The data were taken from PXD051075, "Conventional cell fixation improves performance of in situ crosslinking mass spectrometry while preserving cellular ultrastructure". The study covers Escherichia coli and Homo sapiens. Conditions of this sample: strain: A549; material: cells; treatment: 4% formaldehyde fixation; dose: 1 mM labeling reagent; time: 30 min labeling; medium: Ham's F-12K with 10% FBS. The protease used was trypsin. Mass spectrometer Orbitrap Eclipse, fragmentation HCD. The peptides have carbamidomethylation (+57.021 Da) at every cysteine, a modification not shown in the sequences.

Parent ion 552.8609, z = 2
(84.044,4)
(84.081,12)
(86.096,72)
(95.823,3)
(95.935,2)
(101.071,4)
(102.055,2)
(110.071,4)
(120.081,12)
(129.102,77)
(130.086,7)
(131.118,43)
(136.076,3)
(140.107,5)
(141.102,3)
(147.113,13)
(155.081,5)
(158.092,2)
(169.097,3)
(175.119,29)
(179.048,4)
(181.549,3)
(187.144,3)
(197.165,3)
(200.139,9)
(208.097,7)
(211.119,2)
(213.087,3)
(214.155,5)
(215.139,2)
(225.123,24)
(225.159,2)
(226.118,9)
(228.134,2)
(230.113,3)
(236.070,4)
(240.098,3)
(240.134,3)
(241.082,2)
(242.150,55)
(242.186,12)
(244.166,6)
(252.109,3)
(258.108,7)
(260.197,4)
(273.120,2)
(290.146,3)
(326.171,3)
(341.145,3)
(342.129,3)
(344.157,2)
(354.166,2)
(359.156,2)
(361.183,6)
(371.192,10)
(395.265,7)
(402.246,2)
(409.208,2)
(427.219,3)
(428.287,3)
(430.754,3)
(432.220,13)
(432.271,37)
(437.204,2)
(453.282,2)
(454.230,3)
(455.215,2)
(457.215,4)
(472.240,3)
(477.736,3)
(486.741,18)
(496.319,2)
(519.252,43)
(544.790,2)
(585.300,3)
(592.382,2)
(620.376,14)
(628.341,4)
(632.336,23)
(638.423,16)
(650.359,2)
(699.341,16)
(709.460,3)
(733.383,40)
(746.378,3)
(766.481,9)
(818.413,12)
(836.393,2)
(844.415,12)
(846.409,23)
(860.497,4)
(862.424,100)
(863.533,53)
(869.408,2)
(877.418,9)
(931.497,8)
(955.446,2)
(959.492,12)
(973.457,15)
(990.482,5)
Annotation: 84.081 [imm K-NH3]; 86.096 [imm L/I]; 129.102 [y(1)-H2O]; 130.086 [y(1)-NH3]; 147.113 [y(1)]; 225.159 [b(2)-NH3]; 226.118 [int PGA]; 242.186 [b(2)]; 244.166 [y(2)]; 395.265 [int PLK(+56.03)]; 428.287 [y(3)]; 432.271 [y(8) 2+]; 496.319 [y(9) 2+]; 620.376 [int PGAPLK(+56.03)]; 638.423 [y(5)]; 709.460 [y(6)]; 766.481 [y(7)]; 863.533 [y(8)]
Putative peptide: LKPGAPLK(+56.03)PK
Match confidence: fairly high
Elemental formula: C53H93N13O12
Theoretical neutral mass: 1103.7067 Da
Explained intensity: 33%
Backbone bonds with an ion: 8 of 9
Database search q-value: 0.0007
Protein: Filamin-B (FLNB, O75369)
Location: 242-251